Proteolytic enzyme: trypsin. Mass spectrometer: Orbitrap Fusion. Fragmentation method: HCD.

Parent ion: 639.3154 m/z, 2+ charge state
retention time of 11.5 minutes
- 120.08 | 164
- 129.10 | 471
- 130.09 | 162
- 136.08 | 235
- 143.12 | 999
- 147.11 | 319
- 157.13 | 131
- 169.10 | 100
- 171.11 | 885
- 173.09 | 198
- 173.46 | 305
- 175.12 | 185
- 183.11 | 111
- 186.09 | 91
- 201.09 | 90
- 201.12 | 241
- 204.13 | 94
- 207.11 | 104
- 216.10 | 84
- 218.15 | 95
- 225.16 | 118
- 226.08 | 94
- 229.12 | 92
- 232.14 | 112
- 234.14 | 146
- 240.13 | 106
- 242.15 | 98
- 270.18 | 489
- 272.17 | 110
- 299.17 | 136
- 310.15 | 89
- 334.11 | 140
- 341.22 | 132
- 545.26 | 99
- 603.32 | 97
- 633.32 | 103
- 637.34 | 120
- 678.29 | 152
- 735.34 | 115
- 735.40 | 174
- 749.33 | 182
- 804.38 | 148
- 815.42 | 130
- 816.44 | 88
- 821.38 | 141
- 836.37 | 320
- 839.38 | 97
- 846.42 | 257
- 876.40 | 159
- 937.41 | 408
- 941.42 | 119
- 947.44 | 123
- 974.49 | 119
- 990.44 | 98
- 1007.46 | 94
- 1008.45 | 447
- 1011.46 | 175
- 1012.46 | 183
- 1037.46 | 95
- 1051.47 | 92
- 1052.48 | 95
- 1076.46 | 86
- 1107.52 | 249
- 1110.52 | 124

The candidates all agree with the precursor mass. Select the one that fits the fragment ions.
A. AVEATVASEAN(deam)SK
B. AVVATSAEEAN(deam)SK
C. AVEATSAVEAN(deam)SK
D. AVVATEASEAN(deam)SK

Best fit: B
A count of matched b and y ions gives 4 for A, 11 for B, 4 for C and 9 for D.

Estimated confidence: 0.95
Assignments:
129.10 y1-H2O
130.09 y1-NH3
143.12 a2
147.11 y1
171.11 b2
173.09 internal-AT
201.09 internal-AE
234.14 y2
270.18 b3
341.22 b4
545.26 y11-H2O++
678.29 y6
749.33 y7
836.37 y8
937.41 y9
990.44 y10-H2O
1008.45 y10
1107.52 y11